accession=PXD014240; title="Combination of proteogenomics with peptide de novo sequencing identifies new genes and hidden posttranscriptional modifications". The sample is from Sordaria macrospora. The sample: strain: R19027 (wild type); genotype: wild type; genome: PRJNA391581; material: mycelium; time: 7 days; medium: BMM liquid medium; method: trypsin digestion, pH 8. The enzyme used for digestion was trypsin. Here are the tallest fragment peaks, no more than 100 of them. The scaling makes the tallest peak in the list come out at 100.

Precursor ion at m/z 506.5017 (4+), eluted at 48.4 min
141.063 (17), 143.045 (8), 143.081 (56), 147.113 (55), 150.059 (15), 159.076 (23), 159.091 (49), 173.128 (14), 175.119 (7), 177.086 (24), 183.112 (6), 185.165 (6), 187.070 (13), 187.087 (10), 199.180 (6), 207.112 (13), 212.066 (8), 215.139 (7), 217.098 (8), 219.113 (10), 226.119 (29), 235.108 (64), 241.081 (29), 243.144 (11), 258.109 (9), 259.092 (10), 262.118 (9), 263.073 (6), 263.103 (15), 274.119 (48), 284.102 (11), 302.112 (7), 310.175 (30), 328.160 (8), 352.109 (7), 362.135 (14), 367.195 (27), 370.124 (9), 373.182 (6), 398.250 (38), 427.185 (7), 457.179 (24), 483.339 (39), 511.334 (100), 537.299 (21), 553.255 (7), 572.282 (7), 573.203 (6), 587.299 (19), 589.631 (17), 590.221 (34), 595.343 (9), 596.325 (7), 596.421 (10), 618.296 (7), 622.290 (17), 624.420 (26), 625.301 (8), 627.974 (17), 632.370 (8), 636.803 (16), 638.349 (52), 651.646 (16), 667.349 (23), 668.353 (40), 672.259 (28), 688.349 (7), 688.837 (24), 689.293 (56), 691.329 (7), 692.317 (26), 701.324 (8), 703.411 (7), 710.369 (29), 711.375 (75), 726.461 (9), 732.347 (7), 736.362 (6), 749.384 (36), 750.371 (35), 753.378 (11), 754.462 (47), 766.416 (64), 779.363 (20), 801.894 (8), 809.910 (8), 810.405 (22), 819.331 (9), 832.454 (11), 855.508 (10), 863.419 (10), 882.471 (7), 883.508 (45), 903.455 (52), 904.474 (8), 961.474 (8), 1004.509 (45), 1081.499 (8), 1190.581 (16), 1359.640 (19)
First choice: AADFNKWWTHQTGLGYK
Reliability: high, 99%
Elemental formula: C95H131N25O25; Precursor mass error: +1.4 ppm; Cleavages seen: 13 of 16; Source protein: Uncharacterized protein (SMACR_02840, A0A8S8ZV32); Residues: 343-359; Residues the ladder does not order: N5-K6, G13-L14
Assignments:
766.416	y7+
143.081	b2+
147.113	y1+
638.349	y6+
903.455	y8+
159.091	imm W
1004.509	y9+
749.384	y7-NH3+
310.175	y2+
367.195	y3+
688.837	y11++
537.299	y5+
1359.640	y11-NH3+
587.299	y10-NH3++
1190.581	y10+
258.109	b3+
809.910	y13++